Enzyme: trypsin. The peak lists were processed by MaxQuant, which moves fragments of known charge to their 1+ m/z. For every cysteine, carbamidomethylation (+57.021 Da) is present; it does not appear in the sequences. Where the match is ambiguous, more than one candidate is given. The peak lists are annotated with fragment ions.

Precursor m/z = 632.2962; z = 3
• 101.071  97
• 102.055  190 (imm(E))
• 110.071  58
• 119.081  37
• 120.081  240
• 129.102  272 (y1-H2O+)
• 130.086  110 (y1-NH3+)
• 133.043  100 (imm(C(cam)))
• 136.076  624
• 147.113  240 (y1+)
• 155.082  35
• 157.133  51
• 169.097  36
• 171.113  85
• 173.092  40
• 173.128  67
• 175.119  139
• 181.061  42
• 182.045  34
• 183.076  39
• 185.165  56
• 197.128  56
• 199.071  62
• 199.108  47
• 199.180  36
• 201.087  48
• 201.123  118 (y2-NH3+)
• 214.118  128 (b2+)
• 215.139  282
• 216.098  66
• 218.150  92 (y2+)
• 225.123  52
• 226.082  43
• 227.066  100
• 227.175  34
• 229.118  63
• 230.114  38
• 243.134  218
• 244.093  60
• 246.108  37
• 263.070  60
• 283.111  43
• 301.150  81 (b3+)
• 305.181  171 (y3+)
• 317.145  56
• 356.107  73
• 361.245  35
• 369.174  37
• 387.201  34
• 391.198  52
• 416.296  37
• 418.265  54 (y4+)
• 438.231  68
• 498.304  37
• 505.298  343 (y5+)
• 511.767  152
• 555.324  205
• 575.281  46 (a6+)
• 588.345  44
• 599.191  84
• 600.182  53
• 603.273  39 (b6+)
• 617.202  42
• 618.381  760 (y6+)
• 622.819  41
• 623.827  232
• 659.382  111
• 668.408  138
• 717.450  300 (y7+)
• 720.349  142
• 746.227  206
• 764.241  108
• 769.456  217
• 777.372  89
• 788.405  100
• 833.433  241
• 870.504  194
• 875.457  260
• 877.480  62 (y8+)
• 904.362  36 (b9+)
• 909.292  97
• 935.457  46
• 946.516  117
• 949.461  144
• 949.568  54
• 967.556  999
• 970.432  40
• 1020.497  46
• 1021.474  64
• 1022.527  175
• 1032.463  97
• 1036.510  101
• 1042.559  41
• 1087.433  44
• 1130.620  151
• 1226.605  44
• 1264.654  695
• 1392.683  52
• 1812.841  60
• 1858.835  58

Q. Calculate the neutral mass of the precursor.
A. It is 1893.867 Da, since (m/z − 1.00728) × 3 gives that value.

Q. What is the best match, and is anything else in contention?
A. VNSSNTEGDNCVISISAK
Confidence in the match: 99%
Further peaks fit a co-eluting peptide: QDEEDM[Oxidation]YPTTLGHTIK, charge 3, m/z 631.96; its peaks: b2+ 244.093, y3+ 361.245, y4+ 498.304, y5+ 555.324, b5+ 617.202, y6+ 668.408, b6+ 764.241, y7+ 769.456, y8+ 870.504, y9+ 967.556, y10+ 1130.620, y12+ 1392.683